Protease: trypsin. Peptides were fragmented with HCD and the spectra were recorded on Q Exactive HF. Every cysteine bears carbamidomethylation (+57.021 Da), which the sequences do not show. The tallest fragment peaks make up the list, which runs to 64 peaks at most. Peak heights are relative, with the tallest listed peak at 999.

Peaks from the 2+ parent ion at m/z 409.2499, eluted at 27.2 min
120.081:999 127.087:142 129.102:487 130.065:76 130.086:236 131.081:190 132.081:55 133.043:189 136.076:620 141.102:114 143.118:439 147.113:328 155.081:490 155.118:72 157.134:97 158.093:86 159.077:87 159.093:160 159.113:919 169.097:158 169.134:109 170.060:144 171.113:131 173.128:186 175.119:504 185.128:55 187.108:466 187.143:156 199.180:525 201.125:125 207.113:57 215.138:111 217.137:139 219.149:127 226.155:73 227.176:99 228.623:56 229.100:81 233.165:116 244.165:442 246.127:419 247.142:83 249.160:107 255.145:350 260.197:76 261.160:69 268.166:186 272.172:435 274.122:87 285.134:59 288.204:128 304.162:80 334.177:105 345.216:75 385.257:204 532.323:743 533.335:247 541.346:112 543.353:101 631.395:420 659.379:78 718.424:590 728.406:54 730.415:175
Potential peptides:
* VSVFIPR	99%
Molecular formula: C39H64N10O9
Calculated mass: 816.4858 Da
Explained intensity: 43%
Peak assignments:
120.081 999 F immonium
127.087 142 unknown
129.102 487 unknown
130.065 76 unknown
130.086 236 unknown
131.081 190 unknown
132.081 55 unknown
133.043 189 unknown
136.076 620 unknown
141.102 114 unknown
143.118 439 unknown
147.113 328 unknown
155.081 490 unknown
155.118 72 unknown
157.134 97 unknown
158.093 86 y1-17
159.077 87 unknown
159.093 160 unknown
159.113 919 a2
169.097 158 b2-18
169.134 109 unknown
170.060 144 unknown
171.113 131 unknown
173.128 186 unknown
175.119 504 y1
185.128 55 unknown
187.108 466 b2
187.143 156 unknown
199.180 525 unknown
201.125 125 unknown
207.113 57 unknown
215.138 111 unknown
217.137 139 unknown
219.149 127 unknown
226.155 73 unknown
227.176 99 unknown
228.623 56 unknown
229.100 81 unknown
233.165 116 internal FI-28
244.165 442 unknown
246.127 419 unknown
247.142 83 unknown
249.160 107 unknown
255.145 350 y2-17
260.197 76 unknown
261.160 69 internal FI
268.166 186 b3-18
272.172 435 y2
274.122 87 unknown
285.134 59 unknown
288.204 128 unknown
304.162 80 unknown
334.177 105 internal SVF
345.216 75 unknown
385.257 204 y3
532.323 743 y4
533.335 247 unknown
541.346 112 unknown
543.353 101 unknown
631.395 420 y5
659.379 78 unknown
718.424 590 y6
728.406 54 unknown
730.415 175 unknown